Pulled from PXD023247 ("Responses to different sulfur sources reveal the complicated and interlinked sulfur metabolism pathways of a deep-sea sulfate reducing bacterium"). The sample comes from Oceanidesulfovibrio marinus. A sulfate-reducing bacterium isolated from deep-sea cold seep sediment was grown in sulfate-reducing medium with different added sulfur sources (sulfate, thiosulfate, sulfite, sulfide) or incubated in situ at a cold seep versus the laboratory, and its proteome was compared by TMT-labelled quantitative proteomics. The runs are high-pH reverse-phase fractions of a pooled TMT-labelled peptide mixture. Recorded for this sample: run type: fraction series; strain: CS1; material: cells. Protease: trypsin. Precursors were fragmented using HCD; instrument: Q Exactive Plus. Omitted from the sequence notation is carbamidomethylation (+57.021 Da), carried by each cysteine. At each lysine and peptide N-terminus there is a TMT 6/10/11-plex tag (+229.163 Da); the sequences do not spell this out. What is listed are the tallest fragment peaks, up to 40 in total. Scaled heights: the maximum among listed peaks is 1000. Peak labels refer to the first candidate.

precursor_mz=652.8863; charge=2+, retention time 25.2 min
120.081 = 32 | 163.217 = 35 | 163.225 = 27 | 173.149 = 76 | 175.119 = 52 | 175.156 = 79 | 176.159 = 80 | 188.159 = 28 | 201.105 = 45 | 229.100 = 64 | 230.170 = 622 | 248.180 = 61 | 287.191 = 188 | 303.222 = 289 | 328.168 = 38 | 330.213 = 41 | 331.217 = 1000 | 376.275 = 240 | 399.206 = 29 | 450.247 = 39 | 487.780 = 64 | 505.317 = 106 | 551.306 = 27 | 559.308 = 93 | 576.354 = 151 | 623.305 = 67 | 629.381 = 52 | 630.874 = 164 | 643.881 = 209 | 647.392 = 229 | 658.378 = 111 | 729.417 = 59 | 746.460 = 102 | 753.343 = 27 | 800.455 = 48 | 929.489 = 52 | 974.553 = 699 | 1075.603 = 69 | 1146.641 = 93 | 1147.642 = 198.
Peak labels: 376.28 [y1]; 505.32 [y2]; 576.35 [y3]; 647.39 [y4]; 746.46 [y5]; 974.55 [y7]; 487.78 [y7^2+]; 331.22 [b1]; 559.31 [b3]; 658.38 [b4]; 729.42 [b5]; 800.46 [b6]; 929.49 [b7]; 629.38 [y4-H2O]; 303.22 [a1]; 643.88 [precursor-H2O^2+]; 201.11 [internal-PM-CO]; 229.10 [internal-PM]; 328.17 [internal-PMV]; 399.21 [internal-PMVA]; 230.17 [intact tag]
Suggested sequence: TPMVAAEK
P(correct): 0.99
Other candidates: none
Chemical formula: C52[13C]8H103N11[15N]2O16S; Mass error: +0.4 ppm; Share of listed intensity explained: 76%; Cleavages seen: 6 of 7; From protein: Cell division protein FtsA (ftsA, A0A6P1ZMZ6); Position in protein: 245-252; Taxon: Oceanidesulfovibrio marinus; Neutral mass: 1303.758 Da; Residues whose order the peaks leave open: P2-M3